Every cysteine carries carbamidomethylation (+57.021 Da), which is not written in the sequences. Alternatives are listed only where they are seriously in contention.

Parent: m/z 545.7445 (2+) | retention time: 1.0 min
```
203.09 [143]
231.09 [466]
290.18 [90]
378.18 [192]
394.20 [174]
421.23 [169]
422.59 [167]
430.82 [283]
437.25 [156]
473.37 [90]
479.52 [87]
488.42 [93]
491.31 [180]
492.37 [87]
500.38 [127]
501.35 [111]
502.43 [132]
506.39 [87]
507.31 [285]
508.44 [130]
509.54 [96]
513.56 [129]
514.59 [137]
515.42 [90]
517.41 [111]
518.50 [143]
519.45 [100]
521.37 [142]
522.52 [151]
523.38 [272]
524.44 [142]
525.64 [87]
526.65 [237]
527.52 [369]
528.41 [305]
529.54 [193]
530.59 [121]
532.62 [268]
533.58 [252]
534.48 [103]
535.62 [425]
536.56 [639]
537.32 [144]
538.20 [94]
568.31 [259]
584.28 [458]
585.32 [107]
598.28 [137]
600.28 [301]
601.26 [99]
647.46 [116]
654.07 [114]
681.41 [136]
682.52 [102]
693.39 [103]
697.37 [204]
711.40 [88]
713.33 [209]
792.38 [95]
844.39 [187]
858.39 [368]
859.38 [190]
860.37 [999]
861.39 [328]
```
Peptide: TEFLFM[Dioxidation]DR
Posterior probability: 0.80
Fragment ions:
a2	203.09
b2	231.09
y2	290.18
b3	378.18
y6++	430.82
b4	491.31
precursor-H2O++	536.56
y4	600.28
y4 iso1	601.26
y5	713.33
y6	860.37
y6 iso1	861.39

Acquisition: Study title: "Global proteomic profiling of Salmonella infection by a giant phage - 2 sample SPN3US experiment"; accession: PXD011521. The proteins were cleaved with trypsin. Spectra from LTQ Orbitrap Velos. Fragment m/z values are accurate only to about 0.5.